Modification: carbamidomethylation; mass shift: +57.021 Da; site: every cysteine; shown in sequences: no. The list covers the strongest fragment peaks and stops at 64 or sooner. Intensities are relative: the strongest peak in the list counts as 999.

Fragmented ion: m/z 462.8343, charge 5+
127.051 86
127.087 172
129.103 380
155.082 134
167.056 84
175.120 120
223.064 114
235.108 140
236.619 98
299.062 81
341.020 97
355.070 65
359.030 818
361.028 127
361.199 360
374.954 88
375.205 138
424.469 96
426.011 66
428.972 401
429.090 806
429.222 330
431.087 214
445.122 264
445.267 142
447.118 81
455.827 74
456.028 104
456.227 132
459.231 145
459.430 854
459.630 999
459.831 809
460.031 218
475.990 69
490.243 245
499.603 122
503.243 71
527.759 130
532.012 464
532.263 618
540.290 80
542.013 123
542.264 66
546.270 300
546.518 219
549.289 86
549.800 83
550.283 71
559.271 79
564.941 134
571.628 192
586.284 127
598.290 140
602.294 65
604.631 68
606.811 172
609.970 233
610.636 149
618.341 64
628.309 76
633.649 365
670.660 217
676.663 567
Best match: KGPEADSEWRRGPPEKEWR, 99%
PTMs: none | Elemental formula: C101H152N32O31 | Monoisotopic mass: 2309.1301 Da | Mass error: +2.2 ppm | Explained intensity: 40% | Species: Homo sapiens | Observed mass: 2309.135 Da | Residues the ladder does not order: K1-P3, S7-E8, W9-E15
Marked peaks: 459.630 [prec-NH3^5+i], 459.430 [prec-NH3^5], 459.831 [prec-NH3^5+2i], 676.663 [y16^3], 633.649 [y15^3], 361.199 [y2], 490.243 [y3], 609.970 [y14^3], 460.031 [prec-NH3^5+3i], 571.628 [y13^3], 459.231 [prec-H2O^5], 598.290 [b6], 564.941 [b15^3], 499.603 [y11^3], 175.120 [y1], 236.619 [y3-H2O^2], 618.341 [y4]

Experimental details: Source species: Homo sapiens. The peptides result from digestion with trypsin. Fragmentation by HCD.